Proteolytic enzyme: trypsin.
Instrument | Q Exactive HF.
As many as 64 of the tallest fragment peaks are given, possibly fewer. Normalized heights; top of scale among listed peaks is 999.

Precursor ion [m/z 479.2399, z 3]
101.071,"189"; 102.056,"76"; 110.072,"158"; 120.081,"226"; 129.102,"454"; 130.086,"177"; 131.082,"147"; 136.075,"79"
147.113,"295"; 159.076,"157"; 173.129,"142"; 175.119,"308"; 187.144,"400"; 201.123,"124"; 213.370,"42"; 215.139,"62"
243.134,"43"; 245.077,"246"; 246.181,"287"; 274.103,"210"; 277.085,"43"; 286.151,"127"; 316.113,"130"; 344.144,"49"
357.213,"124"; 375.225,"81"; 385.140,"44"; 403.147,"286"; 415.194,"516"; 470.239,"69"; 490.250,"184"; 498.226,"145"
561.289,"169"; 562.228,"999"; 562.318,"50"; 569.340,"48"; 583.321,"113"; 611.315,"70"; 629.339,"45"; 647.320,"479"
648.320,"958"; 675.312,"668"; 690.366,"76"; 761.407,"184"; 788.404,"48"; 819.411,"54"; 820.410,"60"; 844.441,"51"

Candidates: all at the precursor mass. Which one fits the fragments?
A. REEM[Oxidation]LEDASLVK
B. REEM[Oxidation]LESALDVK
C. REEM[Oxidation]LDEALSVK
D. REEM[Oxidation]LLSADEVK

Answer D: REEM[Oxidation]LLSADEVK. b and y ions matched: 7 for A, 7 for B, 7 for C and 12 for D.

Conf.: firm
Matched peaks: 102.056 [imm(E)]; 129.102 [y1-H2O]; 130.086 [y1-NH3]; 131.082 [internal-SA-CO]; 147.113 [y1]; 159.076 [internal-SA]; 173.129 [internal-LS-CO]; 201.123 [internal-LS]; 245.077 [internal-DE]; 246.181 [y2]; 274.103 [internal-SAD]; 277.085 [internal-EM[Oxidation]]; 286.151 [b2]; 316.113 [internal-ADE]; 344.144 [internal-DEV]; 357.213 [y3-H2O]; 375.225 [y3]; 403.147 [internal-SADE]; 415.194 [b3]; 490.250 [y4]; 561.289 [y5]; 562.228 [b4]; 611.315 [b5-CH4SO]; 647.320 [a5]; 648.320 [y6]; 675.312 [b5]; 761.407 [y7]; 788.404 [b6]